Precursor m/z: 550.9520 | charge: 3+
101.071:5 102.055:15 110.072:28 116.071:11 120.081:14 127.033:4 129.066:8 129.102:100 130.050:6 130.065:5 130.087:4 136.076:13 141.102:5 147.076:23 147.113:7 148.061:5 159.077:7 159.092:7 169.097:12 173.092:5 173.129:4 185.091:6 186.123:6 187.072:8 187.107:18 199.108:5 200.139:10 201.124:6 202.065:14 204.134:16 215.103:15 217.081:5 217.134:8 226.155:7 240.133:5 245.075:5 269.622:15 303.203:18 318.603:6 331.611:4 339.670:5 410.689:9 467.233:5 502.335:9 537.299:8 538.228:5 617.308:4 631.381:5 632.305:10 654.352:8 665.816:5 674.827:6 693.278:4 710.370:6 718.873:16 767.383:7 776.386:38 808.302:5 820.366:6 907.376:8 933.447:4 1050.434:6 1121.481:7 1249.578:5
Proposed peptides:
1. VDEERYDLEAKVGK (0.99)
Mods: none
Elemental formula: C71H115N19O26
Cleavages seen: 9 of 13
Observed mass: 1649.834 Da
Order not shown by the fragments: E4-D7, A10-K11
Peak labels: {"102.055": "E immonium", "129.102": "y1-H2O", "130.087": "y1-NH3", "136.076": "Y immonium", "147.113": "y1", "186.123": "y2-H2O", "187.107": "a2", "204.134": "y2", "215.103": "b2", "303.203": "y3", "502.335": "y5", "631.381": "y6", "654.352": "y11++", "665.816": "b11-H2O++", "674.827": "b11++", "718.873": "y12++", "767.383": "y13-H2O++", "776.386": "y13++", "907.376": "b7"}

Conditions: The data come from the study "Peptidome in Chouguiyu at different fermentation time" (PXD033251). The sample is from Siniperca chuatsi. The sample: material: fermented fish (Chouguiyu); treatment: spontaneous fermentation; time: 8 days fermentation; extract: peptide extract (0.01 M HCl, ethanol deproteinised). The peptides under study were measured in the absence of a protease digestion step. Run on Q Exactive HF, fragmented with HCD.